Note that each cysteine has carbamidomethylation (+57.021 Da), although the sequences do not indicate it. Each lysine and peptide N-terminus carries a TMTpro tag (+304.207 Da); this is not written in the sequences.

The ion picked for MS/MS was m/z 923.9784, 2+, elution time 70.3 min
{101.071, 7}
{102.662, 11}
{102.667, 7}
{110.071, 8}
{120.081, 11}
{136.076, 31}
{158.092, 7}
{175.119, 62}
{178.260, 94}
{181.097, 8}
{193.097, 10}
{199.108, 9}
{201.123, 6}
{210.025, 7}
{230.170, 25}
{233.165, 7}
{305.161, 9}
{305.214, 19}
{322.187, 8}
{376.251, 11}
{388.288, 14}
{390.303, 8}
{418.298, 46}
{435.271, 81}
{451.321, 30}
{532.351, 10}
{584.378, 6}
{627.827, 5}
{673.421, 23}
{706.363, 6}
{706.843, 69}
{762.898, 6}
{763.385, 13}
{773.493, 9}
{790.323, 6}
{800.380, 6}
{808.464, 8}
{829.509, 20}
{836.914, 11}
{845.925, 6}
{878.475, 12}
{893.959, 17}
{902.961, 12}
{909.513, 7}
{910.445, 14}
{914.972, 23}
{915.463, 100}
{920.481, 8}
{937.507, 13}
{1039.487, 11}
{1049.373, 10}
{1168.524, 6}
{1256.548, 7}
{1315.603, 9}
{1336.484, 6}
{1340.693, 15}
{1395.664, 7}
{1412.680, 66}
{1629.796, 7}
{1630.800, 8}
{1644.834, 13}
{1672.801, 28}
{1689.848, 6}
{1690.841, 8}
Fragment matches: parent-NH3++ 915.463, y3 435.271, b9++ 706.843, b9 1412.680, y1 175.119, parent-H2O++ 914.972, cleaved tag 305.214, y7 910.445, b5 937.507, b10++ 763.385, y8 1039.487, Imm-F 120.081, b1 376.251, b11++ 836.914, b2 532.351, y10 1315.603, y2-NH3 305.161, y2 322.187, b4 808.464, b5-NH3 920.481, a5 909.513, b9-NH3 1395.664, y1-NH3 158.092, y9 1168.524
Suggested sequence: ARFEELCSDLFR
Match probability: 0.99
PTMs: only the fixed ones
Molecular formula: C75[13C]7H128N20[15N]2O24S
Error: +2.9 ppm
Bonds covered: 8 of 11
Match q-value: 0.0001
Measured neutral mass: 1845.942 Da

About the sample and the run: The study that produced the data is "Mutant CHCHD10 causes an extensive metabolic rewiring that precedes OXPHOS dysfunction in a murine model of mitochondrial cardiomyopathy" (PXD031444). Taxon: Mus musculus. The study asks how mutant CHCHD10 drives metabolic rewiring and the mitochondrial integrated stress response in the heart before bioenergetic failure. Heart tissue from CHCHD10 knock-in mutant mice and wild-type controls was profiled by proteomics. The sample: material: heart. For digestion, trypsin was used. Acquisition: HCD on Orbitrap Fusion Lumos.